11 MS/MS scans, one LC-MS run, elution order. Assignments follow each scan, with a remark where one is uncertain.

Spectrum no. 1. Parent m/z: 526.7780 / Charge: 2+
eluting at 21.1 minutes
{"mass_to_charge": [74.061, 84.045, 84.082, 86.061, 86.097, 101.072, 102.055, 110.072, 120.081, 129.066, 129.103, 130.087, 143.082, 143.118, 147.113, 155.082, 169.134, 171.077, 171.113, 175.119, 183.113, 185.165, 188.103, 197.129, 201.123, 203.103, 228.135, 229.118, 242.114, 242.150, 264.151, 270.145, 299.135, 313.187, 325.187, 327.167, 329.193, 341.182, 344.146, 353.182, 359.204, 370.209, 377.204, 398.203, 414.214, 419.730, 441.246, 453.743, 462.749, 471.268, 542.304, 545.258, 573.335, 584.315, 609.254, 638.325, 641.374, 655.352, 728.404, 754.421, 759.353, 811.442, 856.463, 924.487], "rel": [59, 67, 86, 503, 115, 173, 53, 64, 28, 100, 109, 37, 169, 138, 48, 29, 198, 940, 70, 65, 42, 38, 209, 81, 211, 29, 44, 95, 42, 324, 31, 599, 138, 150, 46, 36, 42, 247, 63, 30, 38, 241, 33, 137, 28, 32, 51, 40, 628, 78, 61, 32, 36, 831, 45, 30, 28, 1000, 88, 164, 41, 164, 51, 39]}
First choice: GAP[+15.9949]GVAGPTGPR (90%)
PTMs: oxidation on P3 | Precursor mass error: +0.4 ppm | Matched intensity: 52% | Protein's organism: Sparus aurata
Explained peaks:
655.35,y7
584.32,y6
462.75,y10++
270.15,internal-P[+15.9949]GV
341.18,internal-AP[+15.9949]GV
370.21,a5
101.07,a2
754.42,y8
811.44,y9
299.14,b4
398.20,b5
129.07,b2
175.12,y1
74.06,imm T
325.19,internal-VAGP
228.14,internal-GVA
329.19,y3
242.11,b3
453.74,y10-H2O++
924.49,y10
327.17,internal-AGPT
353.18,internal-PTGP
638.33,y7-NH3

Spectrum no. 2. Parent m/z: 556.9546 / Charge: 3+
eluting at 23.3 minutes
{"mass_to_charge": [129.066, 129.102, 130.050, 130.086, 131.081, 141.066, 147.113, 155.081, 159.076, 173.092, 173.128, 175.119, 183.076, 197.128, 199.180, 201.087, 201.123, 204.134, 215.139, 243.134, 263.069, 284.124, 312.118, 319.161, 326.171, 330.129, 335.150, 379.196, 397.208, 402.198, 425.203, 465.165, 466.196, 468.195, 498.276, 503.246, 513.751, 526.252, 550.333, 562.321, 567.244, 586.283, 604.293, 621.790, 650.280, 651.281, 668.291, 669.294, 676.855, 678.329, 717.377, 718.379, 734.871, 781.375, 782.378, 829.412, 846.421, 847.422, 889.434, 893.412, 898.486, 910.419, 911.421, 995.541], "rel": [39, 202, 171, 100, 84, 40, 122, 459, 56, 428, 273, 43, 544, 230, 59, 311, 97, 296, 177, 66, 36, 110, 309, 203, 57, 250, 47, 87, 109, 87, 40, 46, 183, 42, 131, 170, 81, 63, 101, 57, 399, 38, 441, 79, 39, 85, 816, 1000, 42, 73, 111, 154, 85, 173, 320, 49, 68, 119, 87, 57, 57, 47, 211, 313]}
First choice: ASGTNDKPGGPHYVLR (85%)
PTMs: none | Precursor mass error: +2.4 ppm | Matched intensity: 10% | Protein's organism: Sparus aurata
Explained peaks:
995.54,y9
718.38,y13-H2O++
498.28,y9++
550.33,y4
131.08,a2
898.49,y8
562.32,y10++
159.08,b2
175.12,y1
676.86,y12++
141.07,b2-H2O

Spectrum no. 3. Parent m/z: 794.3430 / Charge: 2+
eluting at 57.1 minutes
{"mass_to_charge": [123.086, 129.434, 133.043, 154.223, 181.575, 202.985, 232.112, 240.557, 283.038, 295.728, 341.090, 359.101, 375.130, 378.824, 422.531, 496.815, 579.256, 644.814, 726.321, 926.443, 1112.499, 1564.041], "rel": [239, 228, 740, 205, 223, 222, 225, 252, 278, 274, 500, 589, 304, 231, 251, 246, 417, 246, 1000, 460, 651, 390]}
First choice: ESC[+57.0215]VDATVFC[+57.0215]ANSK (90%)
PTMs: carbamidomethylation on C3 and carbamidomethylation on C10 | Precursor mass error: +0.6 ppm | Matched intensity: 51% | Protein's organism: Sparus aurata
Explained peaks:
726.32,y6
133.04,imm C(cam)
1112.50,y10
359.10,b3-H2O
926.44,y8
579.26,y5
375.13,internal-C[+57.0215]VD

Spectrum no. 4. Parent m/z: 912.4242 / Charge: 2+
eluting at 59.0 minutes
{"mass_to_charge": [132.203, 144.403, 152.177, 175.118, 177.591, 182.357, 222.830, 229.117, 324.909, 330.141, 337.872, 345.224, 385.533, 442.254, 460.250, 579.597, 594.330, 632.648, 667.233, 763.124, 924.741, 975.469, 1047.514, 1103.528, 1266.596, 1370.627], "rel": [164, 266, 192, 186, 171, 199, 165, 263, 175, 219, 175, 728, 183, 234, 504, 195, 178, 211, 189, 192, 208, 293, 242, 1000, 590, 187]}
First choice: VESNQYGADDTALN[+0.9840]GIR (90%)
PTMs: deamidation on N14 | Precursor mass error: +0.3 ppm | Matched intensity: 52% | Protein's organism: Sparus aurata
Explained peaks:
1103.53,y11
345.22,y3
1266.60,y12
460.25,y4
975.47,y9
229.12,b2
330.14,internal-SNQ
175.12,y1

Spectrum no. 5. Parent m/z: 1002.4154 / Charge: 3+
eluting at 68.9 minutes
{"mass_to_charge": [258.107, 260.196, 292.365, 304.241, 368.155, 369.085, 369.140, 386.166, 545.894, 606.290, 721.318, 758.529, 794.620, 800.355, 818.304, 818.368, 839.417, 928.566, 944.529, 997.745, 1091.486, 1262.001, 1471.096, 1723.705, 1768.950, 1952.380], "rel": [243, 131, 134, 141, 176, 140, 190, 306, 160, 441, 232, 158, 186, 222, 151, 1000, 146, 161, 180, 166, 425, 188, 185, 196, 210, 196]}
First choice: QEQPESGGC[+57.0215]THASEEMGVLC[+57.0215]PN[+0.9840]GC[+57.0215]ELK (90%)
PTMs: carbamidomethylation on C9, carbamidomethylation on C20, deamidation on N22 and carbamidomethylation on C24 | Precursor mass error: -2.1 ppm | Matched intensity: 59% | Protein's organism: Sparus aurata
Explained peaks:
818.37,y7
606.29,y5
1091.49,y9
386.17,b3
258.11,b2
721.32,y6
800.36,y7-H2O
369.14,b3-NH3
1262.00,y23++
368.16,b3-H2O
260.20,y2

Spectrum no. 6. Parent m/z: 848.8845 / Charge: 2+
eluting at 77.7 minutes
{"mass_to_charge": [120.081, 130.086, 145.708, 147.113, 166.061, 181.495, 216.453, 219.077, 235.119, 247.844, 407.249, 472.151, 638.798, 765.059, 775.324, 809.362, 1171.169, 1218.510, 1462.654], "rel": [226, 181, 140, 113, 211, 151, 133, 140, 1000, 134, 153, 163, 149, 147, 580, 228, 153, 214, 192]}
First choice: PHLMSQDIPDDWDK (90%)
PTMs: none | Precursor mass error: -1.1 ppm | Matched intensity: 55% | Protein's organism: Sparus aurata
Explained peaks:
235.12,b2
775.32,y6
809.36,b7
1462.65,y12
130.09,y1-NH3
219.08,internal-MS
147.11,y1

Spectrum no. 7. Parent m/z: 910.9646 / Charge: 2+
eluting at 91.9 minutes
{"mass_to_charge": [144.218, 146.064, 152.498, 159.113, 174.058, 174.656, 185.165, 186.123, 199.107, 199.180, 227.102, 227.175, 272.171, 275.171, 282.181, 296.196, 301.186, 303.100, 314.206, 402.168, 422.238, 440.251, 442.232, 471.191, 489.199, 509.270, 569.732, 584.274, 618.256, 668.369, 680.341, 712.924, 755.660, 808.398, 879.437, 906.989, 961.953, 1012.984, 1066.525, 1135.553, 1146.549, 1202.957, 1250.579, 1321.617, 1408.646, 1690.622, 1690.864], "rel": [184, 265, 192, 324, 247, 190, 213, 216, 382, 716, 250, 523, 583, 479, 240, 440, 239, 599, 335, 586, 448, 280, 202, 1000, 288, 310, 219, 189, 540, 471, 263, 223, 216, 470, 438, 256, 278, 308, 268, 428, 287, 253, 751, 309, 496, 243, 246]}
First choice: ILSVSAN[+0.9840]GQAAQFTMGPK (99%)
PTMs: deamidation on N7 | Precursor mass error: +0.4 ppm | Matched intensity: 32% | Protein's organism: Sparus aurata
Explained peaks:
1250.58,y12
199.18,a2
227.18,b2
1408.65,y14
808.40,y7
296.20,b3-H2O
879.44,y8
1135.55,y11
314.21,b3
1321.62,y13
680.34,y6
301.19,y3

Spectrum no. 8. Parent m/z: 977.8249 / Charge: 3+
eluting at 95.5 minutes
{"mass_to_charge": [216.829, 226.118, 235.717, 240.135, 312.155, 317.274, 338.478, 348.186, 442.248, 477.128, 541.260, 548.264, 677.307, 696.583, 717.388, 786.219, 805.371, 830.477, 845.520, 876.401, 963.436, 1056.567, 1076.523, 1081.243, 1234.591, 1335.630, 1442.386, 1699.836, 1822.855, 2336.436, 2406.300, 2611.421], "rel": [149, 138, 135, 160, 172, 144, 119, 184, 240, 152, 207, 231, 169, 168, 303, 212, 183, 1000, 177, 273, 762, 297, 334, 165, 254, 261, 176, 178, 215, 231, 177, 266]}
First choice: KFQALQ[+0.9840]IPEPVDTQTSAISAQEAESNK (45%); KFQ[+0.9840]ALQIPEPVDTQTSAISAQEAESNK (40%)
Explained peaks (first sequence):
830.48,b7
963.44,y9
1076.52,y10
717.39,b6
1056.57,b9
876.40,y8
1335.63,y13
1234.59,y12
548.26,y5
541.26,internal-PVDTQ
348.19,y3
805.37,y7
312.16,internal-PVD
677.31,y6

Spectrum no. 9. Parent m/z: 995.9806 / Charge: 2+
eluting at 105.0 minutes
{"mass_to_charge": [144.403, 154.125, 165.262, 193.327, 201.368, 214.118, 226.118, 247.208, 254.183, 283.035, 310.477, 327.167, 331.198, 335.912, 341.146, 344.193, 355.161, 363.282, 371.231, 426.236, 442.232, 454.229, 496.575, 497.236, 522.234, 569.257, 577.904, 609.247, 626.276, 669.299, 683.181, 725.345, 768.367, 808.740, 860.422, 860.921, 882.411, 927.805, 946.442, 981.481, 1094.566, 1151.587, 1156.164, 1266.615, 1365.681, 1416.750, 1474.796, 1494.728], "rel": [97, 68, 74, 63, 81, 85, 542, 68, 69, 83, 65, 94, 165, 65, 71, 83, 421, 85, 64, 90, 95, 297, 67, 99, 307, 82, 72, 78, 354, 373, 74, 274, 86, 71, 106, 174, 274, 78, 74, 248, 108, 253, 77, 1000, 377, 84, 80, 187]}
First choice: VGDPQEVN[+0.9840]GIVNVFC[+57.0215]QSK (99%)
PTMs: deamidation on N8 and carbamidomethylation on C15 | Precursor mass error: +0.0 ppm | Matched intensity: 76% | Protein's organism: Sparus aurata
Explained peaks:
1266.62,y11
226.12,internal-PQ
355.16,internal-PQE
1365.68,y12
669.30,y5
626.28,b6
522.23,y4
454.23,internal-PQEV
725.35,b7
882.41,y7
1151.59,y10
981.48,y8
1494.73,y13
860.92,y15++ M+1
1094.57,y9
860.42,y15++
497.24,b5
768.37,y6
214.12,internal-VN
344.19,y3-H2O
569.26,internal-PQEVN[+0.9840]
609.25,b6-NH3
946.44,y17++
341.15,internal-DPQ

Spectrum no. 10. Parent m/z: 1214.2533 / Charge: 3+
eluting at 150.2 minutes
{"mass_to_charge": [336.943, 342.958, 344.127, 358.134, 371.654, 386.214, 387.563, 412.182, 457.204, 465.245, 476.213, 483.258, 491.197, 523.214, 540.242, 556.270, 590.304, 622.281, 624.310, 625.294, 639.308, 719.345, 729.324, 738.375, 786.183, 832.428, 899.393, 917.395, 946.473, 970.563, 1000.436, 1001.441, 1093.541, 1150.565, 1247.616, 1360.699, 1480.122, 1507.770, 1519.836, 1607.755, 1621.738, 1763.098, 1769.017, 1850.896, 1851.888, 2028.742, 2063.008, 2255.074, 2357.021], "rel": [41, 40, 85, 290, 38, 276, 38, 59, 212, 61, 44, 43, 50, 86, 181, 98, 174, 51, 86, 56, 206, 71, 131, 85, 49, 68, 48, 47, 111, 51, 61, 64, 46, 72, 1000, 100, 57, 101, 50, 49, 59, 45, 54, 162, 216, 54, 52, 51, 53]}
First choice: DNQVVSIPAGGSLM[+15.9949]DSTTPMDFLPGFNLEGFPNR as its M+1 isotope (60%); DNQVVSIP[+15.9949]AGGSLMDSTTPMDFLPGFNLEGFPNR as its M+1 isotope (25%)
Protein's organism: Sparus aurata
Explained peaks (first sequence):
1247.62,y11
358.13,b3
386.21,y3
1851.89,y16 M+1
457.20,b4
590.30,y5
1850.90,y16
946.47,y8
1507.77,y13
1360.70,y12
556.27,b5
624.31,y11++
344.13,internal-PMD
738.38,b7-H2O
1150.57,y10
719.35,y6
832.43,y7
625.29,b6-H2O
491.20,internal-PMDF
1093.54,y9
483.26,internal-PAGGSL

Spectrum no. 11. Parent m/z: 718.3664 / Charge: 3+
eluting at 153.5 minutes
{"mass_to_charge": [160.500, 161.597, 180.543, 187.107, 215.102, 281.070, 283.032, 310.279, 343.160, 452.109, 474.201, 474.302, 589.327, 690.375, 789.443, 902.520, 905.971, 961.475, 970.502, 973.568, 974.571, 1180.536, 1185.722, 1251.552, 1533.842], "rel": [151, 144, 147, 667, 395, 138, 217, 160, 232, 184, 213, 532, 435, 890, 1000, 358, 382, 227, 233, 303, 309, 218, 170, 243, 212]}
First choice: DVQMVQSQIEAIVTDLVSR + a sodium ion in place of a proton (+21.982 Da) (site open) (90%)
Protein's organism: Sparus aurata
Explained peaks:
789.44,y7
690.38,y6
187.11,a2
474.30,y4
589.33,y5
215.10,b2
905.97,y16++
902.52,y8
974.57,y9 M+1
973.57,y9
1251.55,b11
343.16,b3
961.48,y17-NH3++
1180.54,b10
474.20,b4

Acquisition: The sample derives from Sparus aurata. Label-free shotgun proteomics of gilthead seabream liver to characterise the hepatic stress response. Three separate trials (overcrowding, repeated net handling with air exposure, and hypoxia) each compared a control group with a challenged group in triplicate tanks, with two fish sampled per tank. Experimental condition: material: liver; trial: hypoxia; time: 48 h. The peptides come from proteins digested with trypsin. Instrument | Q Exactive.